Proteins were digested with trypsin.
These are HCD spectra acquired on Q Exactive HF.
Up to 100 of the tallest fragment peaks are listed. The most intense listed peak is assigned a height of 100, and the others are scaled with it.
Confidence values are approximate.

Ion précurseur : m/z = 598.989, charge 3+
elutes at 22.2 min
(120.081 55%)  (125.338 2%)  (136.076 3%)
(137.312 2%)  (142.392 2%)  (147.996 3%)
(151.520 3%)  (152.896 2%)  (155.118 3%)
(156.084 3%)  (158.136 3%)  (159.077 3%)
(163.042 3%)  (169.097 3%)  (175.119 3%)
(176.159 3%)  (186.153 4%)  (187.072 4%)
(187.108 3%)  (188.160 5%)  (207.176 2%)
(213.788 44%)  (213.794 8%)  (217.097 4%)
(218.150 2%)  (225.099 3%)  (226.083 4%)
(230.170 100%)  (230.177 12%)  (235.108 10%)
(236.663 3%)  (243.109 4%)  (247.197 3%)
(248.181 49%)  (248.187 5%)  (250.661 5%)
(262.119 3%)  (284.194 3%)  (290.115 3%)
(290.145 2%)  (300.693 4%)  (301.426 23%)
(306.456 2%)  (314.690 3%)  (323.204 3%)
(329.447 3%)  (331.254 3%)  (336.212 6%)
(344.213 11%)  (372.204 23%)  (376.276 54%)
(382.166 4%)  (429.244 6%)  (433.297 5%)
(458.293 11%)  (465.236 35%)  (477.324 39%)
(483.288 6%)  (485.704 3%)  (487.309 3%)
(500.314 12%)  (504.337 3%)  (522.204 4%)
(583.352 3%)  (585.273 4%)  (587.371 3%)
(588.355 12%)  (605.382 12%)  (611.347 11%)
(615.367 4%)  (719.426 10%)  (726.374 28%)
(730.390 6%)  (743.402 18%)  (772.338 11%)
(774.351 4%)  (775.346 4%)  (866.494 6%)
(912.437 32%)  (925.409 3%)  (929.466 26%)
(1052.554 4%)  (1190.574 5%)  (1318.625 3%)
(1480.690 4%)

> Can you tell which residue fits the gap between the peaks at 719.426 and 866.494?
Observed 147.068, residue mass 147.068, matched to phenylalanine (F).

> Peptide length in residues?
Residue count: 11.

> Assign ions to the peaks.
376.28 is y1 +K[+229.1629] | 477.32 is y2 +T | 605.38 is y3 +Q | 719.43 is y4 +N | 866.49 is y5 +F | 1052.55 is y7 +AD | 726.37 is y10^2+ +RQD | 344.21 is b1 +[+229.1629]-N | 500.31 is b2 +R | 250.66 is b2^2+ | 314.69 is b3^2+ +Q | 743.40 is b4 +D | 372.20 is b4^2+ | 929.47 is b6 +AD | 465.24 is b6^2+ | 1190.57 is b8 +FN | 1318.63 is b9 +Q | 587.37 is y3-H2O | 588.36 is y3-NH3 | 483.29 is b2-NH3 | 611.35 is b3-NH3 | 912.44 is b6-NH3 | 159.08 is internal DA-CO | 187.07 is internal DA | 243.11 is internal NQ | 262.12 is internal FN | 120.08 is immonium F | 230.17 is whole tag

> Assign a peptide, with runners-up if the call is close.
[+229.1629]-NRQDADFNQTK[+229.1629]
Estimated confidence: 0.99

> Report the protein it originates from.
BCLAF1 and THRAP3 family member 3 (Bclaf3, A2AG58), residues 517 to 527.

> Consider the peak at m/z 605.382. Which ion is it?
Identity of m/z 605.382: y3 - the last 3 residues (QTK), charge 1+.

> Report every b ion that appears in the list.
b1, b2, b3, b4, b6, b8 and b9.

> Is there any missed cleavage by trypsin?
1 found, after R2.